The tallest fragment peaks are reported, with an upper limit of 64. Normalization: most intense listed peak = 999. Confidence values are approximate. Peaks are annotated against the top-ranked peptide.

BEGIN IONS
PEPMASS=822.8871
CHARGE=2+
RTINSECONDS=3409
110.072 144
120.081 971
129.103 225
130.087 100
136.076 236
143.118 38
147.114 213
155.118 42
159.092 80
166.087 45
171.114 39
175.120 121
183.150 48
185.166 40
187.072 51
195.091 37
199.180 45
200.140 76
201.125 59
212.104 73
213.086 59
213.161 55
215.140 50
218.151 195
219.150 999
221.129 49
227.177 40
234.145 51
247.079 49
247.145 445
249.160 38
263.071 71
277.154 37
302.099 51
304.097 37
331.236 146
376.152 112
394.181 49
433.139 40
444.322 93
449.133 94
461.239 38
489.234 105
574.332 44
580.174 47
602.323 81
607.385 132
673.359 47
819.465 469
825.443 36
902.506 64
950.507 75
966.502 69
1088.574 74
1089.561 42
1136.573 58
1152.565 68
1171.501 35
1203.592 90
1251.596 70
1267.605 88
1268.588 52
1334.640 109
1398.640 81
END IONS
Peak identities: 120.081 (imm. F), 129.103 (y1-H2O), 130.087 (y1-NH3), 136.076 (imm. Y), 147.114 (y1), 187.072 (internal-GE), 199.180 (internal-LL-CO), 200.140 (y2-H2O), 201.125 (y2-NH3), 213.086 (internal-PD), 218.151 (y2), 219.150 (a2), 227.177 (internal-LL), 247.145 (b2), 249.160 (internal-YL-CO), 263.071 (internal-M[Oxidation]D), 277.154 (internal-YL), 302.099 (internal-DGE), 331.236 (y3), 376.152 (internal-PDY), 394.181 (b3), 433.139 (internal-DGEM), 444.322 (y4), 449.133 (internal-M[Oxidation]DGE), 489.234 (internal-PDYL), 602.323 (internal-PDYLL), 607.385 (y5), 673.359 (internal-PDYLLA), 819.465 (y7), 950.507 (y8), 1136.573 (y10), 1251.596 (y11), 1334.640 (y12-CH4SO), 1398.640 (y12)
Match: FVM[Oxidation]DGEMPDYLLAK
Match probability: 0.90
Also possible: FVMDGEM[Oxidation]PDYLLAK (0.05)
These differ only in where the modification sits.
PTMs: oxidation on M3
Precursor error: +1.3 ppm
Precursor neutral mass: 1643.760 Da
Order not fixed by the main ion series: F1-V2, G5-E6, P8-D9

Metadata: The peptides result from digestion with trypsin. Fragmented using HCD.